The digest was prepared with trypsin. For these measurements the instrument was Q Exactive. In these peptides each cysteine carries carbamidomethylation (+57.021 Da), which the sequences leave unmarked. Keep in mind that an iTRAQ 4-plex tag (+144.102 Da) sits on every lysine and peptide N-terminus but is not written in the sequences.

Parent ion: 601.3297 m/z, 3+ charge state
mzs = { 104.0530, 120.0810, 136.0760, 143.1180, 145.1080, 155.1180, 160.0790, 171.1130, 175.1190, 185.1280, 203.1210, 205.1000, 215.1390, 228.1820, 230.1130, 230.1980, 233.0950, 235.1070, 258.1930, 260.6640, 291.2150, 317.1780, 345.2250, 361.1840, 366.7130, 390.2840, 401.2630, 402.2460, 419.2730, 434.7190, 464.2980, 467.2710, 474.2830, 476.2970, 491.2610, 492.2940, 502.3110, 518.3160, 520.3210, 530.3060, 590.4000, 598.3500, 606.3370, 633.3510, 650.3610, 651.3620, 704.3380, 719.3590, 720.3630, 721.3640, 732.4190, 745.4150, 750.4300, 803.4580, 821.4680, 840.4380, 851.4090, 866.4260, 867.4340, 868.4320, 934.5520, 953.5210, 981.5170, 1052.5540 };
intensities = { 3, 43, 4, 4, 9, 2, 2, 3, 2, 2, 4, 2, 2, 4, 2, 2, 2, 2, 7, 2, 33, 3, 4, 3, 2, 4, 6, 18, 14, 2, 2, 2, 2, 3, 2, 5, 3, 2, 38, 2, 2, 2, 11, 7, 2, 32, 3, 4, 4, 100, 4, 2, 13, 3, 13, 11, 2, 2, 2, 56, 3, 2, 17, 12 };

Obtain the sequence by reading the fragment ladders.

Given a precursor m/z of 601.3297 and a charge of 3+, the neutral mass equals 1800.967 Da.

In the y series, reading runs from the C-terminus and begins at water plus a proton (19.018):
y1 291.2150: +272.1972 = K(+144.10)
y2 419.2730: +128.0580 = Q
y3 520.3210: +101.0480 = T
y4 651.3620: +131.0410 = M
y5 750.4300: +99.0680 = V
y6 821.4680: +71.0380 = A
y7 934.5520: +113.0840 = L/I
The gap from the last y ion to the whole peptide (MH+) is 867.42, which corresponds to a gap that this step does not resolve

b series, read from the N-terminus, starting from a proton (1.007):
b1 258.1930: +257.1857 = L/I with the terminal +144.10
b2 345.2250: +87.0320 = S
b3 492.2940: +147.0690 = F
b4 606.3370: +114.0430 = N
b5 721.3640: +115.0270 = D
b6 868.4320: +147.0680 = F
b7 981.5170: +113.0850 = L/I
b8 1052.5540: +71.0370 = A

So the match is ISFNDFLAVMTQK, and its mass works out to 1800.969 Da. The masses do not tell L from I, so that choice is not read from the ladders.

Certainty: confident, 99%
Fragment annotation:
Imm-M	104.05
Imm-F	120.08
int. AV-28	143.12
tag ion	145.11
int. AV	171.11
int. LA	185.13
int. MT-28	205.10
int. TQ	230.11
a1	230.20
int. MT	233.10
int. SF	235.11
b1	258.19
y3^2	260.66
y1	291.22
y4-18^2	317.18
b2	345.23
y5-18^2	366.71
y2-18	401.26
y2-17	402.25
y2	419.27
a3	464.30
b3-18	474.28
b3	492.29
y3-18	502.31
y3	520.32
b4	606.34
y4-18	633.35
y4	651.36
b5-17	704.34
b5	721.36
y5-18	732.42
y5	750.43
y6-18	803.46
y6	821.47
a6	840.44
b6-17	851.41
b6	868.43
y7	934.55
a7	953.52
b7	981.52
b8	1052.55